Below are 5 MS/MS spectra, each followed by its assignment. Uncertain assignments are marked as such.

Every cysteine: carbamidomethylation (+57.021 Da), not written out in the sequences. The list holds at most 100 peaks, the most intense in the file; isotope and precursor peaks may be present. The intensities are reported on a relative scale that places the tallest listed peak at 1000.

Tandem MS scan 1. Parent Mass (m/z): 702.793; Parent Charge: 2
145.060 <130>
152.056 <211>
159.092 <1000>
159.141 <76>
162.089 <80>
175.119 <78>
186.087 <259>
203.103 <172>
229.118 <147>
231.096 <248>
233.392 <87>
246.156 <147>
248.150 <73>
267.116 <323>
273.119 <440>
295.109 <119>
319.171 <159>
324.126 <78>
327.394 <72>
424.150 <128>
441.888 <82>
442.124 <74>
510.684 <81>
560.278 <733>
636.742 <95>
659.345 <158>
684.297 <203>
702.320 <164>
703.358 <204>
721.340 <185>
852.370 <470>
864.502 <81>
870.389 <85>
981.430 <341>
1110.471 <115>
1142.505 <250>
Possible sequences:
1) M[Oxidation]FEEMDTSVSGR (90%)
From protein: BUD13 homolog (bud-13, P30640)
Protein's organism: Caenorhabditis elegans
Fragment annotation:
y9 981.430
a2 267.116
y7 721.340
y3 319.171
b3 424.150
b2 295.109
y10 1110.471
y1 175.119

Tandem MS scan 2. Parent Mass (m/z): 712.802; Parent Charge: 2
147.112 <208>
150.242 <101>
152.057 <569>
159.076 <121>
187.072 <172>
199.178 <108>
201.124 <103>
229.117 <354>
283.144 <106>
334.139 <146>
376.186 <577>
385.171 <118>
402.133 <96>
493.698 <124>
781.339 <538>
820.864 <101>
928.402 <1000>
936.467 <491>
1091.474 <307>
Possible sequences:
1) GEFYFMEMNTR (90%)
From protein: Methylcrotonoyl-CoA carboxylase subunit alpha, mitochondrial (mccc-1, O45430)
Protein's organism: Caenorhabditis elegans
Fragment annotation:
y7 928.402
y6 781.339
y8 1091.474
b2 187.072
b3 334.139
a2 159.076

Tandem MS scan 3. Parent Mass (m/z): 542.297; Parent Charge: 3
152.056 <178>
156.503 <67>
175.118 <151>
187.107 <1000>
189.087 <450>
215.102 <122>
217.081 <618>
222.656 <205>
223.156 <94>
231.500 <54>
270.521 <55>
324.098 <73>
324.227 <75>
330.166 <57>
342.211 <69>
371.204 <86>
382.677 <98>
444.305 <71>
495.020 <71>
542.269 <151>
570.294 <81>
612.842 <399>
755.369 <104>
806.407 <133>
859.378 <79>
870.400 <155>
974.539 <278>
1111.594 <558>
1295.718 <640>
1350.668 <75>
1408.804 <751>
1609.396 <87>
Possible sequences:
1) SELAIHLSNTDLRR (99%)
From protein: RNA cytidine acetyltransferase (nath-10, O01757)
Protein's organism: Caenorhabditis elegans
Fragment annotation:
y12 1408.804
y11 1295.718
b2 217.081
y9 1111.594
a2 189.087
y10(2+) 612.842
y8 974.539
y3(2+) 222.656
y1 175.118
y3(2+)+i 223.156
y3 444.305
b3 330.166

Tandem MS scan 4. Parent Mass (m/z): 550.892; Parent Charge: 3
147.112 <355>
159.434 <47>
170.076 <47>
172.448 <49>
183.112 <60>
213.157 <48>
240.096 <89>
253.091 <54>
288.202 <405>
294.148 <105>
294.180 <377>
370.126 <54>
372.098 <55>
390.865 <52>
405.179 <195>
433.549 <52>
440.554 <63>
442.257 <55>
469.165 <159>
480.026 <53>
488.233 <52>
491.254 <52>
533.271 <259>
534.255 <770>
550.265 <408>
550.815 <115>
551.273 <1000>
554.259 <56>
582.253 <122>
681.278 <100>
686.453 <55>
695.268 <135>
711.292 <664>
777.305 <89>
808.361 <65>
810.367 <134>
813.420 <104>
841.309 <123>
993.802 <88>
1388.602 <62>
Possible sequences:
1) SEHDLEVCEEEM[Oxidation]K (99%)
From protein: Inositol hexakisphosphate and diphosphoinositol-pentakisphosphate kinase (F46F11.1, P91309)
Protein's organism: Caenorhabditis elegans
Fragment annotation:
b6 711.292
y1 147.112
y3-H2O 405.179
b4 469.165
b7 810.367
y6 841.309
b5 582.253
y2 294.148
y5 681.278
y6-CH4SO 777.305
a5 554.259
y4-CH4SO 488.233

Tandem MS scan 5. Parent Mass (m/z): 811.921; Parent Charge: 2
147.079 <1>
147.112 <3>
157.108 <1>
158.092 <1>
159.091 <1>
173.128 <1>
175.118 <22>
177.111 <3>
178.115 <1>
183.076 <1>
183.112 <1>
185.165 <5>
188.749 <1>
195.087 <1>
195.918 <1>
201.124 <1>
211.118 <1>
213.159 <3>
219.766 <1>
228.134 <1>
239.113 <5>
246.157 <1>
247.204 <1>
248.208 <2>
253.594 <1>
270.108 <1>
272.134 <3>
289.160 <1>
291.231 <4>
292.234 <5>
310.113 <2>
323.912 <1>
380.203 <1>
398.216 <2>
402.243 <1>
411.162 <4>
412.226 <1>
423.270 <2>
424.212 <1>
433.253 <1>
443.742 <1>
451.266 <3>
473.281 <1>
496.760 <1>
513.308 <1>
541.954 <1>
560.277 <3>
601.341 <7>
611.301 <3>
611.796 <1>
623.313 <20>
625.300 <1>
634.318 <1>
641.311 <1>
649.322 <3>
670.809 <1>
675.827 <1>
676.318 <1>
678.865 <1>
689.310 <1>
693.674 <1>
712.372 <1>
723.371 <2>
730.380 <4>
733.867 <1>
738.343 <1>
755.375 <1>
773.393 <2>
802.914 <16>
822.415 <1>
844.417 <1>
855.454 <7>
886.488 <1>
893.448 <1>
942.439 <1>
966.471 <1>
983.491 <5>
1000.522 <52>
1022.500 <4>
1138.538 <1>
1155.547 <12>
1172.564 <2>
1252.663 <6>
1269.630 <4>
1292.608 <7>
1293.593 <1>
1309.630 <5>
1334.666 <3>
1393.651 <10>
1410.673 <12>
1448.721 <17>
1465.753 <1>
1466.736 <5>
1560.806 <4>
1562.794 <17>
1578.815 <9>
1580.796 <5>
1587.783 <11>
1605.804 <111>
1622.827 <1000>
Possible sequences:
1) LVTHGDNREQALNR (60%)
Fragment annotation:
p 1622.827
y8 1000.522
y1 175.118
b6 623.313
b13 1448.721
p-H2O(2+) 802.914
y10-NH3 1155.547
y12 1410.673
y12-NH3 1393.651
y5 601.341
y11-NH3 1292.608
a2 185.165
y8-NH3 983.491
y11 1309.630
b9 1022.500
y6 730.380
b11(2+) 611.301
b12 1334.666
y2-NH3 272.134
b2 213.159
b4 451.266
a4 423.270
y10 1172.564
y6-H2O 712.372
y4 473.281
y2 289.160
b8 893.448
y13(2+) 755.375
y3 402.243
y1-H2O 157.108
b4-H2O 433.253
y7 886.488
y7(2+) 443.742
y1-NH3 158.092

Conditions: The sample comes from Caenorhabditis elegans. enzyme=trypsin. Which instrument? Q Exactive. Fragment m/z values are singly charged equivalents where a charge could be assigned, and as recorded otherwise.